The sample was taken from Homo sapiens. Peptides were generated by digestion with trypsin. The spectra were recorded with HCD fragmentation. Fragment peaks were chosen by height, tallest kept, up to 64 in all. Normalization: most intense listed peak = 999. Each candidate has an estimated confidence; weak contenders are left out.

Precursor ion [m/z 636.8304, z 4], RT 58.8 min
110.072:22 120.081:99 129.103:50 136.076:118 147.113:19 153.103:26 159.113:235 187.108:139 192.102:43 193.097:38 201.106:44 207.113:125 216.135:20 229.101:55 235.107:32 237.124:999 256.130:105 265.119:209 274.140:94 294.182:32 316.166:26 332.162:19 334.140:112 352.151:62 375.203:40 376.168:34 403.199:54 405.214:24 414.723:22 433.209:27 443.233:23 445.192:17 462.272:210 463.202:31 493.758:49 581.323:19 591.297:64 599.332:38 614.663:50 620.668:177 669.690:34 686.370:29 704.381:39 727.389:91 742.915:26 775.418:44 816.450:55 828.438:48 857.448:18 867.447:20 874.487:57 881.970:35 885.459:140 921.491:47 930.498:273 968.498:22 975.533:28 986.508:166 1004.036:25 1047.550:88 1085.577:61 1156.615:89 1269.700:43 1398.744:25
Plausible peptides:
* TYSVSFPMFSKIAVTGTGAHPAFK (0.99)
Modified residues: none; Calculated mass: 2543.2883 Da; Intensity explained: 90%; Protein match: Glutathione peroxidase 7 (GPX7, Q96SL4); Species: Homo sapiens; Order not shown by the fragments: T1-Y2, S10-K11, G18-A19, P21-A22
Peak labels: Imm-H 110.072; Imm-F 120.081; y1-H2O+ 129.103; Imm-Y 136.076; y1+ 147.113; int. SV-CO 159.113; int. SV 187.108; int. PM-CO 201.106; int. SF-CO 207.113; int. SK 216.135; int. PM 229.101; int. SF 235.107; a2+ 237.124; int. SVS-H2O 256.130; b2+ 265.119; int. SVS 274.140; y2+ 294.182; int. PAF 316.166; int. SFP 332.162; b3-H2O+ 334.140; b3+ 352.151; int. FPM 376.168; y8++ 414.723; b4-H2O+ 433.209; y9++ 443.233; y4+ 462.272; int. SFPM 463.202; y10++ 493.758; int. PMFSK 591.297; y5+ 599.332; y18+++ 620.668; y19+++ 669.690; int. PMFSKI 704.381; y7+ 727.389; y15++ 742.915; y16++ 816.450; y8+ 828.438; y9-H2O+ 867.447; y17++ 881.970; y9+ 885.459; y18-H2O++ 921.491; y18++ 930.498; y10-H2O+ 968.498; y10+ 986.508; y19++ 1004.036; y20++ 1047.550; y11+ 1085.577; y12+ 1156.615; y13+ 1269.700